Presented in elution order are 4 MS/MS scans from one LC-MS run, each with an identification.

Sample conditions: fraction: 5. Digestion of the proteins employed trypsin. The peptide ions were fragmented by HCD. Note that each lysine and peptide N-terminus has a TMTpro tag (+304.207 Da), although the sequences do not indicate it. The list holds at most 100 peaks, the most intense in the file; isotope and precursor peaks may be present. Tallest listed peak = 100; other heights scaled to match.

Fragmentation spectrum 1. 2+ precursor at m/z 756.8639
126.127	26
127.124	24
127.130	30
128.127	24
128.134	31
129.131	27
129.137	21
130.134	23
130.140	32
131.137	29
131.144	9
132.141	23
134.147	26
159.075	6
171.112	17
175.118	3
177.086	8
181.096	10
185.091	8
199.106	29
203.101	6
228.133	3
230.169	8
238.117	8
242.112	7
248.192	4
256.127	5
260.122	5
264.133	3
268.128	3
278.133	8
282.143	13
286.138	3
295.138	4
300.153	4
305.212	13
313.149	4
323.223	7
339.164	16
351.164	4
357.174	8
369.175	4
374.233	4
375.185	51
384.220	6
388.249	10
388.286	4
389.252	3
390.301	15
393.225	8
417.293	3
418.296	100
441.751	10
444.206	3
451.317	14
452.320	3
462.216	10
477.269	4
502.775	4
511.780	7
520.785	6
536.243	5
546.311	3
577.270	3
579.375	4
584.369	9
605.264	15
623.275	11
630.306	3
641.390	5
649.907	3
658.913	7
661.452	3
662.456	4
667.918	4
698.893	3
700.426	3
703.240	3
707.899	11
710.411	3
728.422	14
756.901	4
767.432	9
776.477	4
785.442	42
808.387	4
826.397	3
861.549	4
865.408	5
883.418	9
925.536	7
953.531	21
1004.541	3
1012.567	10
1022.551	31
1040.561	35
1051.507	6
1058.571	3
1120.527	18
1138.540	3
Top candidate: LPS(ph)GSGPASPTTG - 90%; or LPSGS(ph)GPASPTTG - 5%
The peaks do not settle the modification site.
PTMs: phosphorylation on S3
Backbone bonds with an ion: 7 of 12
Measured neutral mass: 1511.713 Da
Peak identities for the first candidate:
mz,ion
126.127,reporter
127.124,reporter
127.130,reporter
128.127,reporter
128.134,reporter
129.131,reporter
129.137,reporter
130.134,reporter
130.140,reporter
131.137,reporter
131.144,reporter
132.141,reporter
134.147,reporter
159.075,y2-H2O
171.112,internal PT-CO
177.086,y2
181.096,internal PT-H2O
185.091,internal SP
199.106,internal PT
203.101,internal TT
238.117,internal PAS-H2O
242.112,internal SGP
256.127,internal PAS
260.122,y3-H2O
268.128,internal SPT-H2O
278.133,y3
282.143,internal PTT-H2O
286.138,internal SPT
300.153,internal PTT
305.212,tag ion
313.149,internal SGPA
357.174,y4-H2O
375.185,y4
390.301,a1
418.296,b1
444.206,y5-H2O
462.216,y5
584.369,b3-H3PO4
630.306,y7
641.390,b4-H3PO4
728.422,b5-H3PO4
785.442,b6-H3PO4
808.387,b5-H2O
826.397,b5
865.408,b6-H2O
883.418,b6
953.531,b8-H3PO4
1040.561,b9-H3PO4
1051.507,b8
1120.527,b9-H2O
1138.540,b9

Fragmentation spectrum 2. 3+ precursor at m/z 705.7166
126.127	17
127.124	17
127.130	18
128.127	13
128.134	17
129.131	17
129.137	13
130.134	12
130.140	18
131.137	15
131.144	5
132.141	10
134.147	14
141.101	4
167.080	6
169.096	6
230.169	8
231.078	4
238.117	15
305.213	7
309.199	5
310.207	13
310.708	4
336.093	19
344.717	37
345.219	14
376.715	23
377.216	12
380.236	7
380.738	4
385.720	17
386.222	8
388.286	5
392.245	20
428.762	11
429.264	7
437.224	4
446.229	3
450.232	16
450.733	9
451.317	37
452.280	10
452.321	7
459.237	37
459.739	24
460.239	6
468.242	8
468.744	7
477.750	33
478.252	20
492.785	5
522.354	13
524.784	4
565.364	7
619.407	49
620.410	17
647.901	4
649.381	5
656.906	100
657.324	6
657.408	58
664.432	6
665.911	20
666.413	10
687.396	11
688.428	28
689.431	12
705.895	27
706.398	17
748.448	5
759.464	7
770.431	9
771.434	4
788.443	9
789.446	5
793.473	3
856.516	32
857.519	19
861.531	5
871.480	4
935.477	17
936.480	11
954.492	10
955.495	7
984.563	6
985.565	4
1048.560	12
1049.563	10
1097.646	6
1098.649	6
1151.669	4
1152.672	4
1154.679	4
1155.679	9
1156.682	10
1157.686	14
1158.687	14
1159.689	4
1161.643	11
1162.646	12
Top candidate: SPPTTM(ox)LLPAS(ph)PAK - 99%
PTMs: oxidation on M6 and phosphorylation on S11
Backbone bonds with an ion: 9 of 13
Measured neutral mass: 2114.128 Da
Peak identities:
mz,ion
126.127,reporter
127.124,reporter
127.130,reporter
128.127,reporter
128.134,reporter
129.131,reporter
129.137,reporter
130.134,reporter
130.140,reporter
131.137,reporter
131.144,reporter
132.141,reporter
134.147,reporter
141.101,internal PA-CO
169.096,internal PA
305.213,tag ion
310.207,y3 2+
310.708,y3 2+ iso1
336.093,internal PAS(ph)
344.717,y4-H3PO4 2+
345.219,y4-H3PO4 2+ iso1
380.236,y5-H3PO4 2+
380.738,y5-H3PO4 2+ iso1
392.245,b1
428.762,y6-H3PO4 2+
429.264,y6-H3PO4 2+ iso1
451.317,y1
452.321,y1 iso1
477.750,y6 2+
478.252,y6 2+ iso1
522.354,y2
619.407,y3
620.410,y3 iso1
657.324,internal PPTTM(ox)L
687.396,b4
688.428,y4-H3PO4
689.431,y4-H3PO4 iso1
759.464,y5-H3PO4
770.431,b5-H2O
771.434,b5-H2O iso1
788.443,b5
789.446,b5 iso1
856.516,y6-H3PO4
857.519,y6-H3PO4 iso1
871.480,b6-CH4SO
935.477,b6
936.480,b6 iso1
954.492,y6
955.495,y6 iso1
984.563,b7-CH4SO
985.565,b7-CH4SO iso1
1048.560,b7
1049.563,b7 iso1
1097.646,b8-CH4SO
1098.649,b8-CH4SO iso1
1161.643,b8
1162.646,y8-H2O

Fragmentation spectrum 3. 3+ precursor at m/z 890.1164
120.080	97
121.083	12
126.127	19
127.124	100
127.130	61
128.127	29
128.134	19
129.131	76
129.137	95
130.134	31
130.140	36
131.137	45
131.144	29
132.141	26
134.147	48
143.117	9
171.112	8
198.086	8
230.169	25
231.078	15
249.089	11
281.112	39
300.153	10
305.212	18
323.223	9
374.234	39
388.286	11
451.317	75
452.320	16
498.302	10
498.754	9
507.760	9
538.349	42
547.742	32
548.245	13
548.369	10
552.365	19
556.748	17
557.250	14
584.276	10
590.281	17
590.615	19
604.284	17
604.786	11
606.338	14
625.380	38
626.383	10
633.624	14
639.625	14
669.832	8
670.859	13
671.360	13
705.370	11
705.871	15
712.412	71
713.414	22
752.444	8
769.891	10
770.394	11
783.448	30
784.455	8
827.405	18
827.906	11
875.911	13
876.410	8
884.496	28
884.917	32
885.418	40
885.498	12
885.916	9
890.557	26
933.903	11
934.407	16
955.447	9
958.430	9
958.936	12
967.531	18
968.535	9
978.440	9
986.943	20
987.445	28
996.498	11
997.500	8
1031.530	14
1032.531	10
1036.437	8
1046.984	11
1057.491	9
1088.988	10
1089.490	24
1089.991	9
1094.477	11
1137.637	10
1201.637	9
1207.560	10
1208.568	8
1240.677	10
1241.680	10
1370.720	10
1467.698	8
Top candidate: S(ph)PPSGSQSLLEGIM(ox)TASSSK - 98%
PTMs: phosphorylation on S1 and oxidation on M14
Backbone bonds with an ion: 8 of 19
Measured neutral mass: 2667.327 Da
Peak identities:
mz,ion
126.127,reporter
127.124,reporter
127.130,reporter
128.127,reporter
128.134,reporter
129.131,reporter
129.137,reporter
130.134,reporter
130.140,reporter
131.137,reporter
131.144,reporter
132.141,reporter
134.147,reporter
300.153,internal LEG
305.212,tag ion
451.317,y1
452.320,y1 iso1
507.760,y7-NH3 2+
538.349,y2
625.380,y3
626.383,y3 iso1
712.412,y4
713.414,y4 iso1
783.448,y5
784.455,y5 iso1
884.496,y6
885.498,y6 iso1
967.531,y7-CH4SO
968.535,y7-CH4SO iso1
1031.530,y7
1032.531,y7 iso1
1094.477,b8-H2O
1137.637,y9-CH4SO
1201.637,y9
1207.560,b9-H2O
1208.568,b9-H2O iso1
1240.677,b10-H3PO4
1241.680,b10-H3PO4 iso1
1467.698,b11

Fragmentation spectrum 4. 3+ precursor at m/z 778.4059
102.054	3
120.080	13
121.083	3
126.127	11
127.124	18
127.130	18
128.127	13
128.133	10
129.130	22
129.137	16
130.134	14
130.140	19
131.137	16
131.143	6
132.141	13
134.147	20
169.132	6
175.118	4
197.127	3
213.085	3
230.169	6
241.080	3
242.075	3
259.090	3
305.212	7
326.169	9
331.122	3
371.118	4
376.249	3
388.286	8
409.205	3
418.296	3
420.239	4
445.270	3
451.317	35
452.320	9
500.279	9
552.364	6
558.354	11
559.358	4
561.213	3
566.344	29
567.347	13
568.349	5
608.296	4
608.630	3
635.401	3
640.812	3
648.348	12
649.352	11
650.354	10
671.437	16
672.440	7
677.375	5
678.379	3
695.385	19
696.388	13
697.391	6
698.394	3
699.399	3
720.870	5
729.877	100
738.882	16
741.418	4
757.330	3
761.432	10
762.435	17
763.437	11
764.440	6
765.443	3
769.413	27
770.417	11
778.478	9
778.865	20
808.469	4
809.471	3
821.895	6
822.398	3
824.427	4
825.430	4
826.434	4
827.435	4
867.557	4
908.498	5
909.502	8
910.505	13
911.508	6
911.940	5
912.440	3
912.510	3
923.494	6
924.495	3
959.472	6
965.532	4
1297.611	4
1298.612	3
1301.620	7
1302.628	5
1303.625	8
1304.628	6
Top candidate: AS(ph)LLPVETSQDLEDK - 98%
PTMs: phosphorylation on S2
Backbone bonds with an ion: 8 of 14
Measured neutral mass: 2332.196 Da
Peak identities:
mz,ion
102.054,immonium E
126.127,reporter
127.124,reporter
127.130,reporter
128.127,reporter
128.133,reporter
129.130,reporter
129.137,reporter
130.134,reporter
130.140,reporter
131.137,reporter
131.143,reporter
132.141,reporter
134.147,reporter
305.212,tag ion
326.169,internal PVE
331.122,internal SQD
376.249,b1
445.270,b2-H3PO4
451.317,y1
452.320,y1 iso1
558.354,b3-H3PO4
559.358,b3-H3PO4 iso1
566.344,y2
567.347,y2 iso1
568.349,y2 iso2
671.437,b4-H3PO4
672.440,b4-H3PO4 iso1
677.375,y3-H2O
678.379,y3-H2O iso1
695.385,y3
696.388,y3 iso1
697.391,y3 iso2
698.394,y3 iso3
741.418,a4
769.413,b4
770.417,b4 iso1
808.469,y4
809.471,y4 iso1
867.557,b6-H3PO4
923.494,y5
924.495,y5 iso1
965.532,b6